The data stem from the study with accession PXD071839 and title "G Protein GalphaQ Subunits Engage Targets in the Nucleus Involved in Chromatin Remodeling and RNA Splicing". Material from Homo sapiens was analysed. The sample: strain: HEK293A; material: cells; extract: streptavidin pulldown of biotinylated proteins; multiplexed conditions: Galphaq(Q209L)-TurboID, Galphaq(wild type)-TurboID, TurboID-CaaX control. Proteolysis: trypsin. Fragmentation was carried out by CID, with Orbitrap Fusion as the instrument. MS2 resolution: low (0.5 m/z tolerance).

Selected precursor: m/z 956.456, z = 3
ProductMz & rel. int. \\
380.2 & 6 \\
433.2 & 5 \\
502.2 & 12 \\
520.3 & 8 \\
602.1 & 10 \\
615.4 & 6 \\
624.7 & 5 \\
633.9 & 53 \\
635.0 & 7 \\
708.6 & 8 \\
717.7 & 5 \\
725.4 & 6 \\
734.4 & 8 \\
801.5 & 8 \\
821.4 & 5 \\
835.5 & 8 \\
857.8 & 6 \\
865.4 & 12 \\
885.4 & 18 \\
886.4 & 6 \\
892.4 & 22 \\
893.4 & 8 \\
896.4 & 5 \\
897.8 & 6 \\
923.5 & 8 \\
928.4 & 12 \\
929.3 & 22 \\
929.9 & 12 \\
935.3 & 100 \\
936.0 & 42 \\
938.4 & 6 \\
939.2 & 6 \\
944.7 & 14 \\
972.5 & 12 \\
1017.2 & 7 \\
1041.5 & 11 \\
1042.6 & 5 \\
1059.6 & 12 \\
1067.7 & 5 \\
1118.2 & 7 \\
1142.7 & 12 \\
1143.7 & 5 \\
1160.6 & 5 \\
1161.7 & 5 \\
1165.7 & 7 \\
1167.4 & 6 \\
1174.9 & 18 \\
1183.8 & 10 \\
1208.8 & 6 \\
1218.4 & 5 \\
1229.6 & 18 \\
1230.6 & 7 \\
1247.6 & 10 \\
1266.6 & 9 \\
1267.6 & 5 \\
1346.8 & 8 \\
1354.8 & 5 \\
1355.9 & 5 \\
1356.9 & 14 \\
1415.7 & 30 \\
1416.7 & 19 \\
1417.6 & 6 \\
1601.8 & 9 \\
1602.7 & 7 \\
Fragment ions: 433.2: y5+, 502.2: y6-H2O+, 520.3: y6+, 633.9: b9++, 708.6: y15++, 725.4: b4+, 734.4: y8+, 801.5: y17++, 835.5: y9+, 885.4: b5+, 886.4: b5+ isotope, 928.4: a6+, 938.4: b6-H2O+, 972.5: y10+, 1017.2: b17++, 1041.5: y11-H2O+, 1059.6: y11+, 1067.7: b18++, 1118.2: b19++, 1142.7: y12-H2O+, 1143.7: y12-H2O+ isotope, 1160.6: y12+, 1167.4: b8+, 1174.9: b20++, 1208.8: y25++, 1218.4: b21++, 1229.6: y13-H2O+, 1247.6: y13+, 1266.6: b9+, 1267.6: b9+ isotope, 1346.8: y14+, 1415.7: y15+, 1416.7: y15+ isotope, 1601.8: y17+
Best match: [TMTpro]-M[Oxidation]SGEC[Carbamidomethyl]APNVSVS[Dehydrated]VSTSHTTISGGGSR
How sure: 55%
Other possibilities: [TMTpro]-M[Oxidation]SGEC[Carbamidomethyl]APNVS[Dehydrated]VSVSTSHTTISGGGSR (prob. 25%); [TMTpro]-M[Oxidation]SGEC[Carbamidomethyl]APNVSVSVS[Dehydrated]TSHTTISGGGSR (prob. 5%)
Source protein: Keratin, type II cytoskeletal 1 (KRT1, P04264); Protein's organism: Homo sapiens